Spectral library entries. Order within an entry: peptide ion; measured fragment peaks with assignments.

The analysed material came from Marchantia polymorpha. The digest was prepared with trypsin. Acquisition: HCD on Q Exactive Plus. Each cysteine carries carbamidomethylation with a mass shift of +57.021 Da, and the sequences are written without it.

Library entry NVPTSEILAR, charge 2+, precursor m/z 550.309
x=886.497 y=100 = y8
x=186.123 y=88 = a2
x=443.752 y=52 = y8++
x=136.075 y=43
x=688.397 y=27 = y6
x=249.159 y=26
x=789.446 y=25 = y7
x=185.164 y=25
x=887.422 y=24
x=214.118 y=17 = b2
x=822.410 y=17
x=175.119 y=16 = y1
x=169.097 y=13
x=171.112 y=13 = internal PT-CO
x=199.107 y=12 = internal PT
x=133.043 y=11
x=141.102 y=11
x=246.156 y=10 = y2
x=881.376 y=10
x=888.414 y=9
x=120.081 y=9
x=663.323 y=9
x=821.405 y=9
x=985.468 y=8
x=562.275 y=8
x=250.119 y=7
x=434.217 y=7
x=129.102 y=7
x=239.094 y=7
x=147.113 y=6
x=213.159 y=6
x=277.154 y=6
x=127.086 y=6
x=880.368 y=6
x=690.284 y=6
x=472.321 y=5 = y4
x=116.016 y=5
x=444.201 y=5
x=723.367 y=4 = b7-H2O
x=825.345 y=4
x=772.353 y=4
x=790.460 y=4
x=217.081 y=4 = internal SE
x=601.367 y=4 = y5
x=799.432 y=4
x=359.239 y=4 = y3
x=101.071 y=4
x=425.739 y=4
x=803.374 y=3
x=246.127 y=3
x=143.118 y=3
x=415.183 y=3 = internal PTSE
x=434.747 y=3 = y8-H2O++
x=824.357 y=3
x=173.128 y=3
x=262.085 y=3
x=868.479 y=3 = y8-H2O
x=185.129 y=3 = internal LA
x=707.379 y=3
x=820.405 y=3
x=675.319 y=3
x=130.086 y=3
x=279.097 y=3
x=298.211 y=3 = internal ILA
Confidence: 99%